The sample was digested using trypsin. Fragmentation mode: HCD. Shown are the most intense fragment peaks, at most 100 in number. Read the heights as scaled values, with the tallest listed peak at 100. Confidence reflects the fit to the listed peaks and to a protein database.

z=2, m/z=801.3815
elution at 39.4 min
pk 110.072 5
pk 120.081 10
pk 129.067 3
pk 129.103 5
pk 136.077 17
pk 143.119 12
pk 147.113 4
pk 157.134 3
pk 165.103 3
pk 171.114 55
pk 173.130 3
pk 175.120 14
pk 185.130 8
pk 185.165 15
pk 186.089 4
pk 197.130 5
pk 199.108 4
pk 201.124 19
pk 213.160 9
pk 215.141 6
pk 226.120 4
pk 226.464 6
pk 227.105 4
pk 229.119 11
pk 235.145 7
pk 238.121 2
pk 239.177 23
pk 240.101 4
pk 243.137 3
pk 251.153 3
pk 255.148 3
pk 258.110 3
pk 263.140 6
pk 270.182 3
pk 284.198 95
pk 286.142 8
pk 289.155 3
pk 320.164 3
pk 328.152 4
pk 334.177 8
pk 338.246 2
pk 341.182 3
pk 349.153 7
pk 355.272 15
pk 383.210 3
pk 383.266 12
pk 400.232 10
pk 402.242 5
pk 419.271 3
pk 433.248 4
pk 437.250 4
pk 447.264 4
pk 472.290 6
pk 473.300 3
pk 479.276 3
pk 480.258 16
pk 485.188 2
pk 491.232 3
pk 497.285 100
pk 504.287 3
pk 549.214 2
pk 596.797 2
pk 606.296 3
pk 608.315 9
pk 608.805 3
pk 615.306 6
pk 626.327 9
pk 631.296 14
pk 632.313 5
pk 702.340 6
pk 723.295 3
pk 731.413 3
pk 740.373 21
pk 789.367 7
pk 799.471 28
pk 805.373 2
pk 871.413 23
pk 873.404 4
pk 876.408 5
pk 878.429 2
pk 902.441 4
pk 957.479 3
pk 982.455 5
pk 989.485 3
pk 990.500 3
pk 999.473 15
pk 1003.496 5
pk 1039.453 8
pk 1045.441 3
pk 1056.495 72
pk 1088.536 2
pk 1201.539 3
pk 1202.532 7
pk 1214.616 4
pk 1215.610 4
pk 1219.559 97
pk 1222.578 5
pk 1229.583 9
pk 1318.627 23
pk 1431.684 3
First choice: DLGSPETLSAPEEEK (90%)
Modifications: none
Molecular formula: C67H108N16O29
Precursor mass error: +1.0 ppm
Cleavages seen: 9 of 14
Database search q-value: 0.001
Measured neutral mass: 1600.748 Da
Order not shown by the fragments: D1-L2, P5-E6, P11-E14
Fragment ions:
| m/z | ion |
|---|---|
| 129.10 | y1-18 |
| 147.11 | y1 |
| 201.12 | a2 |
| 229.12 | b2 |
| 286.14 | b3 |
| 606.30 | y11-18^2 |
| 615.31 | y11^2 |
| 631.30 | y5 |
| 702.34 | y6 |
| 789.37 | y7 |
| 902.44 | y8 |
| 1003.50 | y9 |
| 1229.58 | y11 |
Apparently also in the isolation window: VALVYGQMNEPPGAR [z=2] - b2 171.11, y1 175.12, b3 284.20, b4 383.27, y4 400.23, y5 497.29, y6 626.33, b7 731.41, y7 740.37, y8 871.41, y9 999.47, y10 1056.50, y11 1219.56, y12 1318.63